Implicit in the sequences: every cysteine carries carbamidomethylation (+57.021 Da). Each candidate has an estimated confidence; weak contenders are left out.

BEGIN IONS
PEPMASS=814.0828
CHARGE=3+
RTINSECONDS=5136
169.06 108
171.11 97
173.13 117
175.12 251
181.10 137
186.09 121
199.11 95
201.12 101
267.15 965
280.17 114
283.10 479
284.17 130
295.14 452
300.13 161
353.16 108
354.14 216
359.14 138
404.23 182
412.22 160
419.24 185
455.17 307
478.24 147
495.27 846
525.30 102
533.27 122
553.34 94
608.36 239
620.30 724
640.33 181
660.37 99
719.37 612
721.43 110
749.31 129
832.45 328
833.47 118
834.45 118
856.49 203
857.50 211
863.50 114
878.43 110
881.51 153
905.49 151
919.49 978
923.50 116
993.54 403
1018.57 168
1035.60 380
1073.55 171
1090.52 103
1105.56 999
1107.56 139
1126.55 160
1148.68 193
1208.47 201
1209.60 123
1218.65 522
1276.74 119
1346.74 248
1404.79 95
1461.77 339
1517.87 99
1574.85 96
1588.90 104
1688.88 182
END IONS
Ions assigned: y1 +R 175.12; y3 +QT 404.23; y4 +E 533.27; y5 +S 620.30; y6 +V 719.37; y7 +L 832.45; y8 +S 919.49; y9 +W 1105.56; y10 +L 1218.65; y11 +K 1346.74; y12 +D 1461.77; y13 +L 1574.85; y14 +N 1688.88; y17++ +PTV 993.54; y18++ +C 1073.55; b2 +FF 295.14; b3 +C 455.17; a2 267.15; internal PT-CO 171.11; internal TV-CO 173.13; internal PT-H2O 181.10; internal PT 199.11; internal TV 201.12; internal CPT 359.14; internal PTVN 412.22; internal PTVNL 525.30; internal PTVNLD 640.33
Shortlist:
  FFCPTVNLDKLWSLVSEQTR [0.99]
Modifications: only the fixed ones
Chemical formula: C111H170N28O32S
Theoretical neutral mass: 2439.2257 Da
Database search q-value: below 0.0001
Order not fixed by the main ion series: P4-V6, Q18-T19

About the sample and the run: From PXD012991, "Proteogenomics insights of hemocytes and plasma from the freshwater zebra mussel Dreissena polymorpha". The sample was taken from Dreissena polymorpha. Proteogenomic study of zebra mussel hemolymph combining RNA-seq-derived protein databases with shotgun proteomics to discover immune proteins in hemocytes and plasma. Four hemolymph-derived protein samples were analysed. Enzymatic digestion was performed using trypsin. Measurements were performed with Q Exactive as the instrument.